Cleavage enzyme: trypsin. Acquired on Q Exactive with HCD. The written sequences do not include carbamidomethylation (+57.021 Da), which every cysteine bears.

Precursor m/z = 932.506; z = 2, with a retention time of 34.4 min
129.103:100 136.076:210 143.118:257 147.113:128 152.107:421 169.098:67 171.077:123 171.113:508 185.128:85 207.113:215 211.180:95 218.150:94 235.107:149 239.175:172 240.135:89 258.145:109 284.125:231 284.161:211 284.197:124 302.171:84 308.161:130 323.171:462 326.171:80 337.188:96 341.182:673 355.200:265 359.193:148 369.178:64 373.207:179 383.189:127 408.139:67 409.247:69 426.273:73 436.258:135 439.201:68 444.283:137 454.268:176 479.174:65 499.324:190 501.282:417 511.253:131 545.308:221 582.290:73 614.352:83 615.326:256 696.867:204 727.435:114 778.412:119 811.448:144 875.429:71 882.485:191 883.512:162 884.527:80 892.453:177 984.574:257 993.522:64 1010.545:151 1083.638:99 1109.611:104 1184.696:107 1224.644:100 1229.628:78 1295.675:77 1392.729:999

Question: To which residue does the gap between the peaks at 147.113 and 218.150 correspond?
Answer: The gap equals 71.037 and corresponds to alanine (A), which has a residue mass of 71.037.

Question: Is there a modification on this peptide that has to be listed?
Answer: Yes, crotonylation on K12.

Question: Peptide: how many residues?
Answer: Peptide length = 17 residues.

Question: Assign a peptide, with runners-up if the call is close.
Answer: AVSTLPADVQAK[+68.0262]NPWAK [0.90]

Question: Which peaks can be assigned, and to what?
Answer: 147.113 -> y1 | 218.150 -> y2 | 501.282 -> y4 | 615.326 -> y5 | 811.448 -> y6 | 882.485 -> y7 | 1010.545 -> y8 | 1109.611 -> y9 | 1224.644 -> y10 | 1295.675 -> y11 | 1392.729 -> y12 | 696.867 -> y12 2+ | 171.113 -> b2 | 258.145 -> b3 | 359.193 -> b4 | 129.103 -> y1-H2O | 993.522 -> y8-NH3 | 240.135 -> b3-H2O | 341.182 -> b4-H2O | 454.268 -> b5-H2O | 143.118 -> a2 | 169.098 -> int PA | 284.125 -> int PAD | 284.161 -> int STL-H2O | 302.171 -> int STL | 511.253 -> int PADVQ | 582.290 -> int PADVQA